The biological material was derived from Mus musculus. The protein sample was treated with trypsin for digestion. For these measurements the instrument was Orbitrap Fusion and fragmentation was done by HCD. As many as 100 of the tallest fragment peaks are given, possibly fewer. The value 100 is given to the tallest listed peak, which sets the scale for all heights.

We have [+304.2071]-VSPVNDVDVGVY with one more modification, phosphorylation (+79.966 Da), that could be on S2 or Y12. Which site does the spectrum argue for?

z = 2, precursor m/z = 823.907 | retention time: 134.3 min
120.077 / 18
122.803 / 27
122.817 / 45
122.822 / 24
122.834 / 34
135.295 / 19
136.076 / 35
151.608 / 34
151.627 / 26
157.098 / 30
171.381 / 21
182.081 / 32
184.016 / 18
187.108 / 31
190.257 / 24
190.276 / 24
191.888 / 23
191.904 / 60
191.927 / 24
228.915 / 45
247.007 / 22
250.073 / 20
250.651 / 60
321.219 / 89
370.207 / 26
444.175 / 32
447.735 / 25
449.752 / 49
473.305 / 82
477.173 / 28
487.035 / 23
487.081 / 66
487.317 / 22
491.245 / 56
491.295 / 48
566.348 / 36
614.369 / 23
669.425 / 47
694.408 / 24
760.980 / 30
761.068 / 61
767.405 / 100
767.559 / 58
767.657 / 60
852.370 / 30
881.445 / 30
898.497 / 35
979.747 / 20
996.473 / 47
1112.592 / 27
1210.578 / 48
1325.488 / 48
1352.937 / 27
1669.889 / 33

Ion evidence (b4 at 767.405, b6 at 996.473 and b8 at 1210.578) fits S2, not Y12. Site = S2; peptide = [+304.2071]-VS[+79.9663]PVNDVDVGVY.

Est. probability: 99%
Matched peaks:
- 182.081: y1 +Y
- 767.405: b4
- 881.445: b5 +N
- 996.473: b6 +D
- 1210.578: b8 +VD
- 473.305: b2-H3PO4
- 669.425: b4-H3PO4
- 898.497: b6-H3PO4
- 1112.592: b8-H3PO4
- 444.175: internal NDVD
- 136.076: immonium Y